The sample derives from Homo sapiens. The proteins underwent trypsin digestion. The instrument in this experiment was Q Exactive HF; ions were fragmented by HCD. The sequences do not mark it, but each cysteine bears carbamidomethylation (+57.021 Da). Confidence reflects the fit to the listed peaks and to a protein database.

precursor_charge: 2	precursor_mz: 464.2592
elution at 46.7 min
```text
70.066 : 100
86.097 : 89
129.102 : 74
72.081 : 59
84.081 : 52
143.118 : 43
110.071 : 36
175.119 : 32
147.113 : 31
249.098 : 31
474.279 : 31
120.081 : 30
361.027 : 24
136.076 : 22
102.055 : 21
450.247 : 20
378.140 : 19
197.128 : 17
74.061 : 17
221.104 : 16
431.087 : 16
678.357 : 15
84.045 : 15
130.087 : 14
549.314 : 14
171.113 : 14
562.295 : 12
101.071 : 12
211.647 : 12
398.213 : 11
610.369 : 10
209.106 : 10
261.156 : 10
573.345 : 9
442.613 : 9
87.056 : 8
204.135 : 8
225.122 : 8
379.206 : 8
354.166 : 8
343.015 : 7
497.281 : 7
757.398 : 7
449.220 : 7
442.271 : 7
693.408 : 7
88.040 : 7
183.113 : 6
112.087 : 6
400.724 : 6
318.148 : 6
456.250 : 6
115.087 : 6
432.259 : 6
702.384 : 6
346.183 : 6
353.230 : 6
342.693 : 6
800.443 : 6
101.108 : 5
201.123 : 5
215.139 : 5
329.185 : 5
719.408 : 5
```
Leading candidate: GLM(ox)LVHNK (prob. 0.99)
Molecular formula: C40H70N12O11S; Monoisotopic mass: 926.5008 Da; Error: +3.3 ppm; Backbone bonds with an ion: 6 of 7; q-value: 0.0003; Measured neutral mass: 926.504 Da; Order not fixed by the main ion series: G1-L2
Fragment assignments:
```text
70.066 : 100 <unassigned>
86.097 : 89 <imm L/I>
129.102 : 74 <y1-18>
72.081 : 59 <imm V>
84.081 : 52 <imm K-17>
143.118 : 43 <a2>
110.071 : 36 <imm H>
175.119 : 32 <unassigned>
147.113 : 31 <y1>
249.098 : 31 <unassigned>
474.279 : 31 <unassigned>
120.081 : 30 <unassigned>
361.027 : 24 <unassigned>
136.076 : 22 <unassigned>
102.055 : 21 <unassigned>
450.247 : 20 <unassigned>
378.140 : 19 <unassigned>
197.128 : 17 <unassigned>
74.061 : 17 <unassigned>
221.104 : 16 <unassigned>
431.087 : 16 <unassigned>
678.357 : 15 <unassigned>
84.045 : 15 <unassigned>
130.087 : 14 <y1-17>
549.314 : 14 <unassigned>
171.113 : 14 <b2>
562.295 : 12 <unassigned>
101.071 : 12 <unassigned>
211.647 : 12 <unassigned>
398.213 : 11 <y3>
610.369 : 10 <y5>
209.106 : 10 <unassigned>
261.156 : 10 <y2>
573.345 : 9 <unassigned>
442.613 : 9 <unassigned>
87.056 : 8 <imm N>
204.135 : 8 <unassigned>
225.122 : 8 <unassigned>
379.206 : 8 <y6^2>
354.166 : 8 <unassigned>
343.015 : 7 <unassigned>
497.281 : 7 <y4>
757.398 : 7 <y6>
449.220 : 7 <unassigned>
442.271 : 7 <unassigned>
693.408 : 7 <y6-64>
88.040 : 7 <unassigned>
183.113 : 6 <unassigned>
112.087 : 6 <unassigned>
400.724 : 6 <unassigned>
318.148 : 6 <b3>
456.250 : 6 <unassigned>
115.087 : 6 <unassigned>
432.259 : 6 <parent-64^2>
702.384 : 6 <unassigned>
346.183 : 6 <unassigned>
353.230 : 6 <unassigned>
342.693 : 6 <unassigned>
800.443 : 6 <unassigned>
101.108 : 5 <imm K>
201.123 : 5 <unassigned>
215.139 : 5 <unassigned>
329.185 : 5 <unassigned>
719.408 : 5 <unassigned>
```